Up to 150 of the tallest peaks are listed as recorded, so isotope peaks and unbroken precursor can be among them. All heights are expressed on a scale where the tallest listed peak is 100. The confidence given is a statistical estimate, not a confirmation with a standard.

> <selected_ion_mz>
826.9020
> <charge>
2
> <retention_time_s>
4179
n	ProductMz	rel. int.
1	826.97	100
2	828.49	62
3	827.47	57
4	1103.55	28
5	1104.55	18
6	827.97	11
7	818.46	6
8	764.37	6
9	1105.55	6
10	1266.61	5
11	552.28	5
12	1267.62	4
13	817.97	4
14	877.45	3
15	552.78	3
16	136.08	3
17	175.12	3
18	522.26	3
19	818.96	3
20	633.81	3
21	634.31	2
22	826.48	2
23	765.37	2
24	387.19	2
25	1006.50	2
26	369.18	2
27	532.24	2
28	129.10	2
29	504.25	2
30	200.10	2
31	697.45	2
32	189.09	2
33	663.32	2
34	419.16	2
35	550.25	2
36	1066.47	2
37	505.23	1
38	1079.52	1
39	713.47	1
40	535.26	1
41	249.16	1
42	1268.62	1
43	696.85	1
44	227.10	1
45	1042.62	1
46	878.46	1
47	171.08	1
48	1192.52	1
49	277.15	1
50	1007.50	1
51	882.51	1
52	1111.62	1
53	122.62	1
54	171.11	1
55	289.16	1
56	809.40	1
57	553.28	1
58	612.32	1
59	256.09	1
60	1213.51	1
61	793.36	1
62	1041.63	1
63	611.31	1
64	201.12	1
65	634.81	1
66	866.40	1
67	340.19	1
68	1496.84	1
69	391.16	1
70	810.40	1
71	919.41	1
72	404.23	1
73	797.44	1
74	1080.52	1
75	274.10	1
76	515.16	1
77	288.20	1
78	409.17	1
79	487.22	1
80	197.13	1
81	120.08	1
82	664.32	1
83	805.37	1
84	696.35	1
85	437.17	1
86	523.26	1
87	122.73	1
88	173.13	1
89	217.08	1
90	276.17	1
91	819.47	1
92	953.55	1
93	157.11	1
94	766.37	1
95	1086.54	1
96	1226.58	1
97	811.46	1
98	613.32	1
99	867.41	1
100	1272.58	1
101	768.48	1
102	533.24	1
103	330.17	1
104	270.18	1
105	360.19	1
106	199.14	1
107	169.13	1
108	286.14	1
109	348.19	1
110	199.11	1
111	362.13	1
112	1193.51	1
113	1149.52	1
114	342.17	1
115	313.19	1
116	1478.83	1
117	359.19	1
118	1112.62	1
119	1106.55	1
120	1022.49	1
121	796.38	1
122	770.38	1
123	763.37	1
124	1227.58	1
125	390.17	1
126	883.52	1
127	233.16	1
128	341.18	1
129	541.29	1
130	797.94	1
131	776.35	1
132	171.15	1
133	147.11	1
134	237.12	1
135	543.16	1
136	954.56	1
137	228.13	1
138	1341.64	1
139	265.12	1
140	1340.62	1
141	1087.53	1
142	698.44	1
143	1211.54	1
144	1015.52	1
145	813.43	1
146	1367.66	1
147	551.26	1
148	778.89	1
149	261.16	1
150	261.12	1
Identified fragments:
  136.08 immonium Y
  157.11 y1-H2O
  171.11 b2
  175.12 y1
  199.11 internal-PE-CO
  227.10 internal-PE
  237.12 internal-TY-CO
  261.12 internal-YP
  265.12 internal-TY
  276.17 y2
  340.19 internal-PEI
  369.18 b4-NH3
  390.17 internal-YPE
  404.23 y3
  532.24 b5-NH3
  533.24 b5-NH3 isotope
  535.26 y4
  552.28 y9(2+)
  552.78 y9(2+) isotope
  633.81 y10(2+)
  634.31 y10(2+) isotope
  634.81 y10(2+) 2nd isotope
  663.32 y5
  664.32 y5 isotope
  764.37 y6
  765.37 y6 isotope
  766.37 y6 2nd isotope
  877.45 y7
  878.46 y7 isotope
  1006.50 y8
  1007.50 y8 isotope
  1103.55 y9
  1104.55 y9 isotope
  1105.55 y9 2nd isotope
  1106.55 y9 3rd isotope
  1266.61 y10
  1267.62 y10 isotope
  1268.62 y10 2nd isotope
  1367.66 y11
Likeliest peptide: LGNTYPEITQMQTR as its M+1 isotope - fairly high
Bonds covered: 12 of 13; Neutral mass: 1651.789 Da (M+1 peak); Residues whose order the peaks leave open: L1-G2

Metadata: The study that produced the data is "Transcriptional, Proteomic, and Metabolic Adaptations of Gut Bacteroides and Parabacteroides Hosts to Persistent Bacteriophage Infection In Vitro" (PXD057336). The proteins had been digested by trypsin. Note that the data were acquired on Orbitrap Exploris 480 with HCD fragmentation.